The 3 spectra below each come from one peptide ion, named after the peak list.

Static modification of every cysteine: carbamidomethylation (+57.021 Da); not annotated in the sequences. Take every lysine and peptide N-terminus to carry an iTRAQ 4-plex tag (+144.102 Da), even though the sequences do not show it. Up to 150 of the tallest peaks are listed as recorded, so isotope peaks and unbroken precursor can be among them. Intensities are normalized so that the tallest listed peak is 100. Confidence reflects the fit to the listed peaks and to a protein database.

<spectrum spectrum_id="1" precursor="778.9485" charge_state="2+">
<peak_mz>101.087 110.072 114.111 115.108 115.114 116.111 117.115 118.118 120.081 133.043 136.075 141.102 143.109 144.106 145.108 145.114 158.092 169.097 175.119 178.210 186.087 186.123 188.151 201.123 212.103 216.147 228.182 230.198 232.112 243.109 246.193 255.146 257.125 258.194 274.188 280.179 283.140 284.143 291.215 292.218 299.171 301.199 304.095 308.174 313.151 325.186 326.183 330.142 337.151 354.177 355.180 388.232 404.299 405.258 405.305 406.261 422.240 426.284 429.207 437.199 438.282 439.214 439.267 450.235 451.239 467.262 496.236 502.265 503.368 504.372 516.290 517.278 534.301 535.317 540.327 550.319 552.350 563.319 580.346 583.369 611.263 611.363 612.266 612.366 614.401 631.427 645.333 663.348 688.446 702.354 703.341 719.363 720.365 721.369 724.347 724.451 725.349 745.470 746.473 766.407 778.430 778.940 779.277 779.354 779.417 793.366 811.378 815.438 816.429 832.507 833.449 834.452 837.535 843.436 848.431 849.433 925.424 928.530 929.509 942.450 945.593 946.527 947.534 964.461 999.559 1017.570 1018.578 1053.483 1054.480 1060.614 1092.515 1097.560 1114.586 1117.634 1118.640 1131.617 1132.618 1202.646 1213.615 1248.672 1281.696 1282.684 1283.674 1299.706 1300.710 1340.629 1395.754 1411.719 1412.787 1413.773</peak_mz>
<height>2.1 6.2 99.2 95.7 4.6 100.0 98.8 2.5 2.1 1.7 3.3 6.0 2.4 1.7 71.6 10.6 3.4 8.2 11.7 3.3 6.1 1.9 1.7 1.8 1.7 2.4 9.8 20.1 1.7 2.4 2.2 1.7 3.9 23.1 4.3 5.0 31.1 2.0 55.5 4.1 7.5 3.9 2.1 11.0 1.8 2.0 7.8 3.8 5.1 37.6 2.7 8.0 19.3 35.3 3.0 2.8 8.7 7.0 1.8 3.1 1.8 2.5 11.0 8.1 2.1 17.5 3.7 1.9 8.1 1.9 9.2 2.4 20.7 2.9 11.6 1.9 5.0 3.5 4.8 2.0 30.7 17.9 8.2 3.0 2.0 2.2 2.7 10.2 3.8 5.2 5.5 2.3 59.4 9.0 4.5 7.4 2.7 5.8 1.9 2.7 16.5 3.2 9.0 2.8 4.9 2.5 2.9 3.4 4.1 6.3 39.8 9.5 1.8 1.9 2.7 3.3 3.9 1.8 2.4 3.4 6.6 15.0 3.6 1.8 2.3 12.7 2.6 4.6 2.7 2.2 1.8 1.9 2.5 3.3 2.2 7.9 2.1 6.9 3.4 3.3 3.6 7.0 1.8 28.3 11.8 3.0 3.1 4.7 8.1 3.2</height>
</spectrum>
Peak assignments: 114.11 (tag reporter), 115.11 (tag reporter), 115.11 (tag reporter), 116.11 (tag reporter), 117.12 (tag reporter), 118.12 (tag reporter isotope), 141.10 (internal-PA-CO), 145.11 (cleaved tag), 158.09 (internal-AN-CO), 169.10 (internal-PA), 186.09 (internal-AN), 230.20 (a1), 257.13 (internal-ANA), 258.19 (b1), 274.19 (y1-NH3), 283.14 (internal-PAN), 284.14 (internal-PAN isotope), 291.22 (y1), 292.22 (y1 isotope), 299.17 (internal-NAL), 354.18 (internal-PANA), 355.18 (internal-PANA isotope), 388.23 (y2-NH3), 405.26 (y2), 406.26 (y2 isotope), 426.28 (b3), 467.26 (internal-PANAL), 516.29 (y3-H2O), 517.28 (y3-NH3), 534.30 (y3), 540.33 (b4), 580.35 (internal-PANALL), 583.37 (a5), 611.36 (b5), 612.37 (b5 isotope), 645.33 (y4-H2O), 663.35 (y4), 702.35 (y5-H2O), 703.34 (y5-NH3), 720.37 (y5), 721.37 (y5 isotope), 724.45 (b6), 815.44 (y6-H2O), 816.43 (y6-NH3), 833.45 (y6), 834.45 (y6 isotope), 837.54 (b7), 928.53 (y7-H2O), 929.51 (y7-NH3), 946.53 (y7), 947.53 (y7 isotope), 999.56 (y8-H2O), 1017.57 (y8), 1018.58 (y8 isotope), 1114.59 (y9-NH3), 1131.62 (y9), 1132.62 (y9 isotope), 1202.65 (y10), 1248.67 (b11-H2O), 1281.70 (y11-H2O), 1282.68 (y11-NH3), 1299.71 (y11), 1300.71 (y11 isotope)
Candidates: {"LPANALLGEENK": 0.99}
Elemental formula: C63[13C]6H117N17[15N]2O21

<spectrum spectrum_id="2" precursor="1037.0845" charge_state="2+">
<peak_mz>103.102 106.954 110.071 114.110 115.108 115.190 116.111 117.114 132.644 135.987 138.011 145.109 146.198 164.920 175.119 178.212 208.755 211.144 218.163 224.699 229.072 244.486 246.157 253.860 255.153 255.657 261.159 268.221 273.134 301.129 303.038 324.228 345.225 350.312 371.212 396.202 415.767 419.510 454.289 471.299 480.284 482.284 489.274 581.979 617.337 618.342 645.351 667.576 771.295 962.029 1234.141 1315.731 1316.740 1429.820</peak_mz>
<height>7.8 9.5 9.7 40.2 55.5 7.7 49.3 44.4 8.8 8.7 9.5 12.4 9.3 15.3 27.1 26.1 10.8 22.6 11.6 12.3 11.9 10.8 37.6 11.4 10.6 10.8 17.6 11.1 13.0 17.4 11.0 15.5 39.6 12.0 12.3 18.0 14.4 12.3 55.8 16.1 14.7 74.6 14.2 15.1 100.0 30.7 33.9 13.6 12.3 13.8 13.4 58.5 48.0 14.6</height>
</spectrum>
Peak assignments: 110.07 (Imm-H), 114.11 (tag reporter), 115.11 (tag reporter), 116.11 (tag reporter), 117.11 (tag reporter), 145.11 (cleaved tag), 175.12 (y1), 211.14 (internal-LP), 218.16 (a1), 246.16 (b1), 261.16 (internal-LF), 273.13 (internal-HY-CO), 301.13 (internal-HY), 324.23 (internal-LPI), 345.23 (b2), 454.29 (a3), 471.30 (internal-PILF), 482.28 (b3), 489.27 (y4), 617.34 (y5), 618.34 (y5 isotope), 645.35 (b4), 1315.73 (y11), 1316.74 (y11 isotope)
Candidates: {"TVHYLPILFIDQLSNR": 0.99}
Elemental formula: C94[13C]3H153N24[15N]O25

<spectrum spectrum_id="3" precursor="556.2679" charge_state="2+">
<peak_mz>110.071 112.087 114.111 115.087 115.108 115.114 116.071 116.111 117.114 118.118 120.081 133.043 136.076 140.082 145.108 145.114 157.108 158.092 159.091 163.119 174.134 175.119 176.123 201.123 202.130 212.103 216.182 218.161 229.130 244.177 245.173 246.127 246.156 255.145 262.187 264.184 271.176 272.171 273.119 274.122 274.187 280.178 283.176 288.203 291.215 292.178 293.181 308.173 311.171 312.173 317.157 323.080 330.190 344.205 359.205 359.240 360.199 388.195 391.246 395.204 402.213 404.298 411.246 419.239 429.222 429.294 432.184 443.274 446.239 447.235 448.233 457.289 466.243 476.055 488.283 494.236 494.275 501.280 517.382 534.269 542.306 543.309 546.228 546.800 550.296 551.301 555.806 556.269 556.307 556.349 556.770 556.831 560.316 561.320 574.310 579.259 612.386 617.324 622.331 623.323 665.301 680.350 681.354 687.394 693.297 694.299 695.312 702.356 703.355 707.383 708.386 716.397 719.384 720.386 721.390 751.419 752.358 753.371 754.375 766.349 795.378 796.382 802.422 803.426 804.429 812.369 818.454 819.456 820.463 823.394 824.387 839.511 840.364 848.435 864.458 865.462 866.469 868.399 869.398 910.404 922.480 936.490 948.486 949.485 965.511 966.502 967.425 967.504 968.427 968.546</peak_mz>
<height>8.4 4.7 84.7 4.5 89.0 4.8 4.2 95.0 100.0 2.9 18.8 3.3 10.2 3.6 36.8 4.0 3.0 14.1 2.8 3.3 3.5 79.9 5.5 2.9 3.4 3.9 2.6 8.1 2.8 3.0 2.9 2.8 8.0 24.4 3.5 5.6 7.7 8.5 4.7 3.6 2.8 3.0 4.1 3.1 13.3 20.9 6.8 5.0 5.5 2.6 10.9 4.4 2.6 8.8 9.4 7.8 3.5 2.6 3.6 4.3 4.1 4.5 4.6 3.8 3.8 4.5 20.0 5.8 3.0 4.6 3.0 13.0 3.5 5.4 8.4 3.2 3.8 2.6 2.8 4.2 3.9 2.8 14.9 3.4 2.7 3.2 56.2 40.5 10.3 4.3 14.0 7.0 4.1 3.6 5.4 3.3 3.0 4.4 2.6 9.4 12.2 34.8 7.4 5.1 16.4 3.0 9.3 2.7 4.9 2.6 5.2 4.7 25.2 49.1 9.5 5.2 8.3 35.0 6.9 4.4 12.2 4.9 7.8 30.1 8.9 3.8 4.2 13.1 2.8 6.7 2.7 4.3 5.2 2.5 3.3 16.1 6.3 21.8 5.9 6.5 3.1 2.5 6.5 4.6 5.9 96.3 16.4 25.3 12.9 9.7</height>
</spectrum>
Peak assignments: 112.09 (Imm-R-NH3), 114.11 (tag reporter), 115.11 (tag reporter), 115.11 (tag reporter), 116.11 (tag reporter), 117.11 (tag reporter), 118.12 (tag reporter isotope), 120.08 (Imm-F), 145.11 (cleaved tag), 157.11 (y1-H2O), 158.09 (y1-NH3), 174.13 (a1), 175.12 (y1), 176.12 (y1 isotope), 202.13 (b1), 255.15 (y2-NH3), 272.17 (y2), 317.16 (b2), 402.21 (y3-NH3), 419.24 (y3), 432.18 (b3), 546.23 (b5), 556.27 (precursor^2), 556.77 (precursor^2 isotope), 623.32 (y5), 665.30 (a6), 680.35 (y6), 681.35 (y6 isotope), 693.30 (b6), 694.30 (b6 isotope), 795.38 (y7), 796.38 (y7 isotope), 812.37 (a7), 840.36 (b7), 910.40 (y8)
Candidates: {"GDDGGFFPR": 0.99}
Elemental formula: C47[13C]3H70N13[15N]O15

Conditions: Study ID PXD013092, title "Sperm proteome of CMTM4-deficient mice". organism=Mus musculus. The sample: material: sperm; itraq mix: Cmtm4 knockout and wild type. The peptides result from digestion with trypsin. The instrument in this experiment was Q Exactive.